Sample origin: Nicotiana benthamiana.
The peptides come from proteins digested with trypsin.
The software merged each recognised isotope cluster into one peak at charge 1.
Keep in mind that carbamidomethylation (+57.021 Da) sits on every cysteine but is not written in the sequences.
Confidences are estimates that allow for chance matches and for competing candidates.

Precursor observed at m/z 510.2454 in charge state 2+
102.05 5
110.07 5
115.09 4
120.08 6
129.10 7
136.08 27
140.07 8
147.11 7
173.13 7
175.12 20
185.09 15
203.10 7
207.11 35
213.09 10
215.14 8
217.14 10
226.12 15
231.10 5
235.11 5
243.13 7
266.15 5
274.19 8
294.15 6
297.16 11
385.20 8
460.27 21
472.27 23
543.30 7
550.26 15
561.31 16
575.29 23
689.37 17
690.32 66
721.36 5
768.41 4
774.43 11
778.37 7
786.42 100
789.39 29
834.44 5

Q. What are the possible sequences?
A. ETVDDWVR
Reliability: 0.99

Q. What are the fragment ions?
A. 102.05 a1 | 175.12 y1 | 203.10 a2 | 213.09 b2-H2O | 231.10 b2 | 274.19 y2 | 460.27 y3 | 575.29 y4 | 690.32 y5 | 789.39 y6

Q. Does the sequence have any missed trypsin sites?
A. Zero.

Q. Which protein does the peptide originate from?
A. Probable mediator of RNA polymerase II transcription subunit 26c (LOC104234301, A0A1U7X5L1, Nicotiana sylvestris), residues 190 to 197; number of other genes with the same peptide: 2.

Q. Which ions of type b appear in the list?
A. b2.